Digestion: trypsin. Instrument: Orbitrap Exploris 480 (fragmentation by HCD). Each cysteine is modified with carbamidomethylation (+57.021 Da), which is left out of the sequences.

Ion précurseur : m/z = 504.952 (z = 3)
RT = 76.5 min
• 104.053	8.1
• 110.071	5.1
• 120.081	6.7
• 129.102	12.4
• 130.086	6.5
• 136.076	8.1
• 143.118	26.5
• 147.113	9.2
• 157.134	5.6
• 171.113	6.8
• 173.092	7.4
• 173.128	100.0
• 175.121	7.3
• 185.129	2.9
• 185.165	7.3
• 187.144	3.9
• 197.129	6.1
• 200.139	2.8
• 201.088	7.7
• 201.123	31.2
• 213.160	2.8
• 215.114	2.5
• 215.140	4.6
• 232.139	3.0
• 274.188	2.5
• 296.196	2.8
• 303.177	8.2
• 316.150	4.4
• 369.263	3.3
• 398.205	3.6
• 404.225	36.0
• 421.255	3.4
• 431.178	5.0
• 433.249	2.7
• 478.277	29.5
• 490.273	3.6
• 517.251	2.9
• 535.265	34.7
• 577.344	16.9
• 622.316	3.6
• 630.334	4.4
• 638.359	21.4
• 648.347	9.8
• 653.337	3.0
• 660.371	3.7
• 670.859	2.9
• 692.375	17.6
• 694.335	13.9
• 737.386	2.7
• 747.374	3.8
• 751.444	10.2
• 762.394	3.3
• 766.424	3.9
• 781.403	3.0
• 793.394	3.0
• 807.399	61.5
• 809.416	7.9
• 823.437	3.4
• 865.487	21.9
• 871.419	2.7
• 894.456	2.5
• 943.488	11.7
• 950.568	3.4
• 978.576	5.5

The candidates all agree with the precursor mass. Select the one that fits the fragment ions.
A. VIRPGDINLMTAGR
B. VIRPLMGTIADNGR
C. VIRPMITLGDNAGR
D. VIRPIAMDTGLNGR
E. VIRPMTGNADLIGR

A

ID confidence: 90%
Peak labels:
y1 175.12
y2 232.14
y3 303.18
y4 404.23
y5 535.27
y6 648.35
y7 762.39
b2 213.16
b3 369.26
b6 638.36
b7 751.44
b8 865.49
b8 2+ 433.25
b9 978.58
y2-NH3 215.11
y5-H2O 517.25
y6-H2O 630.33
a2 185.17
imm(M) 104.05
Probably co-isolated: SLDDVGFVR, 2+, precursor 504.26. Ions: b2 201.12, y2 274.19, b3 316.15, y3 421.26, b4 431.18, y4 478.28, y5 577.34, y6 692.38, y7 807.40